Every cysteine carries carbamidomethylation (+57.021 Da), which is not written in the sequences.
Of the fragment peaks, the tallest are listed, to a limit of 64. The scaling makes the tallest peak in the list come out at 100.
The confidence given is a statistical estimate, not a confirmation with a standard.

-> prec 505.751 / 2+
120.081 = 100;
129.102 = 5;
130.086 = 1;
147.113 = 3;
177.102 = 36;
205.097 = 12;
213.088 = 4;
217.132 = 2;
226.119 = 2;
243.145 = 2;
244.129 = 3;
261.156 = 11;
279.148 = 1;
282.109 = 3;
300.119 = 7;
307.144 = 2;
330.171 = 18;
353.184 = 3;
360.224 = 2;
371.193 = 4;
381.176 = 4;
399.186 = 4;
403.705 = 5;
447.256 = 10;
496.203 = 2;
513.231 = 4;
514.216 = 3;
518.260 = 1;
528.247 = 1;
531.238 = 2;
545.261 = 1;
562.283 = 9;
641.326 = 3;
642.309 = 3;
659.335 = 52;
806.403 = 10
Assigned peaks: 147.11 (y(1)), 261.16 (y(2)), 360.22 (y(3)), 447.26 (y(4)), 562.28 (y(5)), 659.34 (y(6)), 330.17 (y(6) 2+), 806.40 (y(7)), 403.71 (y(7) 2+), 205.10 (b(2)), 129.10 (y(1)-H2O), 130.09 (y(1)-NH3), 243.15 (y(2)-H2O), 244.13 (y(2)-NH3), 545.26 (y(5)-NH3), 641.33 (y(6)-H2O), 642.31 (y(6)-NH3), 177.10 (a(2)), 213.09 (internal-PD), 282.11 (internal-PDS-H2O), 300.12 (internal-PDS), 399.19 (internal-PDSV), 513.23 (internal-PDSVN), 120.08 (Imm-F)
Putative peptide: GFFPDSVNK [0.99]
Modified residues: none | Elemental formula: C47H67N11O14 | Explained intensity: 92% | Cleavages seen: 7 of 8 | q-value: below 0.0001 | Specificity: one end was not made by the enzyme | Order taken from the database: G1-F2

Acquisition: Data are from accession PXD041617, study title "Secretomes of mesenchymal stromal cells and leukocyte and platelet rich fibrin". Sample source (organism): Homo sapiens. Recorded for this sample: material: L-PRF conditioned medium; extract: conditioned medium, 3 kDa ultrafiltration. Proteolytic enzyme: trypsin. Run on LTQ Orbitrap Elite, fragmented with HCD.